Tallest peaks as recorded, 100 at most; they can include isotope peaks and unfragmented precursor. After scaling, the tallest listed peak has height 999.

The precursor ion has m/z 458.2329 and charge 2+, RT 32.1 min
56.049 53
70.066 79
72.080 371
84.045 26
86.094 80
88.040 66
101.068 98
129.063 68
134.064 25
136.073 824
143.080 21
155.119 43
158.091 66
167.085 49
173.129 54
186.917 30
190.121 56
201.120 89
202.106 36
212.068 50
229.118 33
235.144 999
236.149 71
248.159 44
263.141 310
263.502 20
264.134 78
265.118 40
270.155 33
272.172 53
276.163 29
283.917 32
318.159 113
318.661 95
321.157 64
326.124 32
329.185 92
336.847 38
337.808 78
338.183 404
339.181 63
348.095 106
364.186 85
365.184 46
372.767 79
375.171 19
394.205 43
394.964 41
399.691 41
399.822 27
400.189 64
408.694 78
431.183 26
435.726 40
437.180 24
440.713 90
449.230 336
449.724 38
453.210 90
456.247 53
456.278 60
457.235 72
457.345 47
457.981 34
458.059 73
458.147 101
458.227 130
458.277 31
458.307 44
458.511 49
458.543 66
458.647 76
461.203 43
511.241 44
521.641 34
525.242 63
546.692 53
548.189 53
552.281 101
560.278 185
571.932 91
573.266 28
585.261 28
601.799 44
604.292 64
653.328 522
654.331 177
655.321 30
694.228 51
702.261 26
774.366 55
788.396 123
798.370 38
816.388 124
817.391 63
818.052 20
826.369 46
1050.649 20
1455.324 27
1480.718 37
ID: VYTVDYR (strong)
Chemical formula: C42H62N10O13
Monoisotopic mass: 914.4498 Da
Explained intensity: 58%
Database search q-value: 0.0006
Protein match: Gas vesicle protein F (gvpF, Q02231)
Measured neutral mass: 914.451 Da
Interpreted peaks: 72.080 immonium V, 88.040 immonium D, 136.073 immonium Y, 158.091 y1-NH3+, 235.144 a2+, 236.149 a2+ 13C, 263.141 b2+, 265.118 int YT, 318.159 y5-H2O++, 318.661 y5-H2O++ 13C, 321.157 y2-NH3+, 338.183 y2+, 364.186 b3+, 399.691 y6-H2O++, 400.189 y6-NH3++, 408.694 y6++, 449.230 prec-H2O++, 449.724 prec-NH3++, 453.210 y3+, 552.281 y4+, 560.278 b5-H2O+, 653.328 y5+, 654.331 y5+ 13C, 798.370 y6-H2O+, 816.388 y6+, 817.391 y6+ 13C

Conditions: This one is from Haloferax mediterranei ATCC 33500. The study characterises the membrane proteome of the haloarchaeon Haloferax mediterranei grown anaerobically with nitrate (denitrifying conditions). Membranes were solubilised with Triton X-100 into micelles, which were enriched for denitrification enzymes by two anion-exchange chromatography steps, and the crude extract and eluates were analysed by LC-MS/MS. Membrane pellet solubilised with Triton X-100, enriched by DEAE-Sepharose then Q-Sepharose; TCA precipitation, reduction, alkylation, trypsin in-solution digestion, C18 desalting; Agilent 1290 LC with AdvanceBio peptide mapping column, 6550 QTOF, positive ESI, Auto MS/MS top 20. Sample details: strain: R-4 (ATCC 33500); material: membrane fraction (detergent micelles); genotype: wild type; treatment: anaerobic with 50 mM nitrate (denitrifying); time: 6 days anaerobic incubation; medium: 20% salt water with 0.5% yeast extract; extract: Triton X-100 solubilised membrane proteins; method: reversed-phase peptide LC, positive ESI QTOF, Auto MS/MS. Cleavage enzyme: trypsin. MS/MS fragmentation: CID.